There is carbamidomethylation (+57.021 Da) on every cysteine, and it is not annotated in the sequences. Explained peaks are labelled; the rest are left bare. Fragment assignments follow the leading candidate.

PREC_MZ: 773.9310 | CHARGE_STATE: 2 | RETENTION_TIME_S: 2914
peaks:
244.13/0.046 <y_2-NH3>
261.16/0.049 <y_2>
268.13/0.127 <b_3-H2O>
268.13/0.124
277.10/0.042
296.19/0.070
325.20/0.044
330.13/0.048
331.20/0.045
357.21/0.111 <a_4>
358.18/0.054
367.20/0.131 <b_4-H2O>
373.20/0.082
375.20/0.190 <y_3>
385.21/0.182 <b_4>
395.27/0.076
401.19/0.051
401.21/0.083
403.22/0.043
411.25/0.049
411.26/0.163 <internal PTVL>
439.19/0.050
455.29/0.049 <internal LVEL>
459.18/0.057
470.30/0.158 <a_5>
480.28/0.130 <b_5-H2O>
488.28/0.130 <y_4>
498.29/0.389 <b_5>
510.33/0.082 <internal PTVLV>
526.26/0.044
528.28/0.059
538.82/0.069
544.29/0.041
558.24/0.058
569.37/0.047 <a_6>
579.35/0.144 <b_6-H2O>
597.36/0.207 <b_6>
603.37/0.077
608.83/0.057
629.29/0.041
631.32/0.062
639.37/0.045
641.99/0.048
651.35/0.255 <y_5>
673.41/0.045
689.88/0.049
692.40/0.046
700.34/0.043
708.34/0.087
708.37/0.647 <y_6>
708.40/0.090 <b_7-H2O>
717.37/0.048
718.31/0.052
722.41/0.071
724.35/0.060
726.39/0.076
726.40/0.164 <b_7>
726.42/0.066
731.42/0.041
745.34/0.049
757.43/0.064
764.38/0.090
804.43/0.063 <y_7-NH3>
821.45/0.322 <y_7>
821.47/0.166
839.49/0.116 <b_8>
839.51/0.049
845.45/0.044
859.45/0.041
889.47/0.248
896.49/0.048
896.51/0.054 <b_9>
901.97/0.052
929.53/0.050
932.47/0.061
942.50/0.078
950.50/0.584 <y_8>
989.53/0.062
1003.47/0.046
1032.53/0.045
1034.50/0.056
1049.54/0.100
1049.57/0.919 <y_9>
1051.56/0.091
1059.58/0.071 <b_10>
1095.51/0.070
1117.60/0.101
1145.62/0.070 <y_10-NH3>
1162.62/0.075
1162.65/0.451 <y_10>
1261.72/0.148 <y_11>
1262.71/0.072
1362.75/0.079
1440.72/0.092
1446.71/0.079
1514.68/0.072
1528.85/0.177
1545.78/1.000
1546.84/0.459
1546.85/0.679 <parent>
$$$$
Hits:
#1 SPTVLVELGYINNK (99%)
Modified residues: none; Chemical formula: C70H115N17O22; Bonds covered: 10 of 13; Organism: Chryseobacterium nematophagum; Neutral mass: 1545.847 Da; Residues the ladder does not order: S1-T3, N13-K14

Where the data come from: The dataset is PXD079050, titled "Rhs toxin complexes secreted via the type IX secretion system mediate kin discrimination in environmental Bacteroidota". The sample derives from Chryseobacterium nematophagum. Sample conditions: material: culture supernatant (secreted proteins); time: overnight culture; extract: TCA precipitation. Enzymatic digestion was performed using trypsin. The mass spectrometer used for acquisition was timsTOF HT.